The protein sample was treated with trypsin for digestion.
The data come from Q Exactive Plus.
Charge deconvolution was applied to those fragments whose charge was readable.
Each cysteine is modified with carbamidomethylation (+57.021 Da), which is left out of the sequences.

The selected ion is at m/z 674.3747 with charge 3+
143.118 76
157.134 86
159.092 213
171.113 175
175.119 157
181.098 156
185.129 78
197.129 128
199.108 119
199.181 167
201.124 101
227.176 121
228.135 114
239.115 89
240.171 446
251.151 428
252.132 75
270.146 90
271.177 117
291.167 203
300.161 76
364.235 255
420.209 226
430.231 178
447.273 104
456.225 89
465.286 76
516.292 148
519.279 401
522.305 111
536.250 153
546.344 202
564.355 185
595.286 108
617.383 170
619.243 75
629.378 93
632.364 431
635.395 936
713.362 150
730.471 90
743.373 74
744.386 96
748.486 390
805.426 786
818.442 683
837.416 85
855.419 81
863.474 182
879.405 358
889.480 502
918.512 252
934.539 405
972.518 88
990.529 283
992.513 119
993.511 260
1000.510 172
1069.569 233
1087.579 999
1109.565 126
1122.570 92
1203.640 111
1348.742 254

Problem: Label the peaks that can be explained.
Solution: y3 = 291.167; y4 = 420.209; y5 = 519.279; y6 = 632.364; y7 = 818.442; y8 = 889.480; y9 = 990.529; y10 = 1087.579; b2 = 251.151; b3 = 364.235; b4 = 465.286; b5 = 564.355; b6 = 635.395; b9 = 934.539; y9-H2O = 972.518; y10-H2O = 1069.569; b4-H2O = 447.273; b5-H2O = 546.344; b6-H2O = 617.383; internal VA-CO = 143.118; internal AI-CO = 157.134; internal VA = 171.113; internal PT-H2O = 181.098; internal AI = 185.129; internal PT = 199.108; internal TV = 201.124; internal PTA = 270.146; internal PTAW = 456.225; immonium W = 159.092

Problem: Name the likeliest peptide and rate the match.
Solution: LHLTVAIADPTAWIVEGSK (0.99)

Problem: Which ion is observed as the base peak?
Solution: The peak at m/z 1087.579 comes from y10, that is, the last 10 residues (PTAWIVEGSK), charge 1+.

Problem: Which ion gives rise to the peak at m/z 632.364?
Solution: m/z 632.364 represents y6, namely the last 6 residues (IVEGSK), charge 1+.

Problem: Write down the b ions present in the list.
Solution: b2, b3, b4, b5, b6 and b9.

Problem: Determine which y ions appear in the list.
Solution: y3, y4, y5, y6, y7, y8, y9 and y10.